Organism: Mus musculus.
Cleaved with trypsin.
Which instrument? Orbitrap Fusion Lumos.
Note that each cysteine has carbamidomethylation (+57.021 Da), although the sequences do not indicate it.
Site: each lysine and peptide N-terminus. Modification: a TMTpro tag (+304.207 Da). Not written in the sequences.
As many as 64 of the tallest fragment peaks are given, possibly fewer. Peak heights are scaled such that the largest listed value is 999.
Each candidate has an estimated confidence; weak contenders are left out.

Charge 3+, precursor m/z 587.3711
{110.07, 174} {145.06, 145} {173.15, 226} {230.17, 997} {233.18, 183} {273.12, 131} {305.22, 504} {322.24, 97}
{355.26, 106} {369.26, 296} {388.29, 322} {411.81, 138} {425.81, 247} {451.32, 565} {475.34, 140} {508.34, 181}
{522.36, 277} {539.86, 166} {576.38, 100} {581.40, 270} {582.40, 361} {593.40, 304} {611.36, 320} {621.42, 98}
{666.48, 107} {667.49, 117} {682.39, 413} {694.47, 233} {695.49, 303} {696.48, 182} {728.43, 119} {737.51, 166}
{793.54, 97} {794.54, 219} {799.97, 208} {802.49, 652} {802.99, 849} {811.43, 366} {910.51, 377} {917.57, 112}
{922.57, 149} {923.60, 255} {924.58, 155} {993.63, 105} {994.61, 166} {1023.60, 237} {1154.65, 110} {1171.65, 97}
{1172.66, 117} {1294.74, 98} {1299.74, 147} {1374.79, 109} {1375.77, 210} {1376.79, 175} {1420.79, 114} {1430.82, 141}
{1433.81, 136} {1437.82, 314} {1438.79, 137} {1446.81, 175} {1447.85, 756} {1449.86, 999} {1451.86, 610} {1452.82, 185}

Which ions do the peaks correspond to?
305.22 -> intact tag | 369.26 -> b1++ | 425.81 -> b2++ | 451.32 -> y1+ | 475.34 -> b3++ | 539.86 -> b4++ | 611.36 -> y2+ | 682.39 -> y3+ | 737.51 -> b1+ | 811.43 -> y4+ | 910.51 -> y5+ | 1023.60 -> y6+

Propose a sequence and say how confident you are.
KIVEACK
Posterior probability: 0.99

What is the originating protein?
Ubiquitin-like-conjugating enzyme ATG3 (Atg3, Q9CPX6), residues 177 to 183.

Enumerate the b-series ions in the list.
b1, b2, b3 and b4.